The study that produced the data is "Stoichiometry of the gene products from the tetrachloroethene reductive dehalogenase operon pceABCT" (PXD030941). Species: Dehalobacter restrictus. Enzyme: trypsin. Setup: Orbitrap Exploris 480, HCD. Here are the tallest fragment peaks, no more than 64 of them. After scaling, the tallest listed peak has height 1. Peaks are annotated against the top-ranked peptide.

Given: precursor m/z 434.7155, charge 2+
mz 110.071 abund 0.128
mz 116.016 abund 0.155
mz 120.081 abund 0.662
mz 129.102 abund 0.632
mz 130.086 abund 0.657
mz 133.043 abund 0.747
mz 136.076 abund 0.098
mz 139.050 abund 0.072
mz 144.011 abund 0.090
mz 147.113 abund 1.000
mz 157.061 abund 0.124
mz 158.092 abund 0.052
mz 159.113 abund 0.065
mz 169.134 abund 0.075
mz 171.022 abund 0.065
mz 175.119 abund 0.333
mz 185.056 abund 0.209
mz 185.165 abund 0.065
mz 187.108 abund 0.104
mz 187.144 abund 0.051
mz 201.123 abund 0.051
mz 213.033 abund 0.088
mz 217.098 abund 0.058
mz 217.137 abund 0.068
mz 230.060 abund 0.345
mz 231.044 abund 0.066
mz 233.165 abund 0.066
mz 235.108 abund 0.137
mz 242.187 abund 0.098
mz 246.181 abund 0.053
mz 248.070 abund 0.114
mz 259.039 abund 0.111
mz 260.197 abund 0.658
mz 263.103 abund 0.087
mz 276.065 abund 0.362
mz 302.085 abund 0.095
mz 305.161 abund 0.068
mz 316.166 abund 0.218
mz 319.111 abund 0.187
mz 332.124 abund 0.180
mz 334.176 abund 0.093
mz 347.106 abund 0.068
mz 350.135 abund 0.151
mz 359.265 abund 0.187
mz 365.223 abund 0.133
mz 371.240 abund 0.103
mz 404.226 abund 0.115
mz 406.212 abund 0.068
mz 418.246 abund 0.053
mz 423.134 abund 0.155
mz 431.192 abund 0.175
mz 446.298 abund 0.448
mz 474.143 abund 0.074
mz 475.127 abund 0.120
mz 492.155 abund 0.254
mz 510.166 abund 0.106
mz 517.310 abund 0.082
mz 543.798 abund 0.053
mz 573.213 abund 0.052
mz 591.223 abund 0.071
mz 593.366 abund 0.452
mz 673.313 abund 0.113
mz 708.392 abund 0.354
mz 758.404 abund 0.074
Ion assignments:
120.08  imm(F)
129.10  y1-H2O
130.09  y1-NH3
133.04  a1
147.11  y1
159.11  internal SV-CO
187.11  internal SV
217.10  internal FS-H2O
235.11  internal FS
242.19  y2-H2O
248.07  a2
260.20  y2
263.10  internal DF
276.07  b2
316.17  internal FSV-H2O
332.12  internal DFS-H2O
334.18  internal FSV
350.14  internal DFS
359.27  y3
423.13  b3
446.30  y4
492.16  b4-H2O
510.17  b4
591.22  b5-H2O
593.37  y5
708.39  y6
Sequences that fit:
  C(cam)DFSVLK (firm)
Modified residues: carbamidomethylation on C1
Theoretical neutral mass: 867.4160 Da
Matched intensity: 67%
Cleavages seen: 6 of 6
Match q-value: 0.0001
Source protein: UPF0237 protein GQ588_01905 (GQ588_01905, A0A857DE32)
Organism: Dehalobacter restrictus
Order not shown by the fragments: none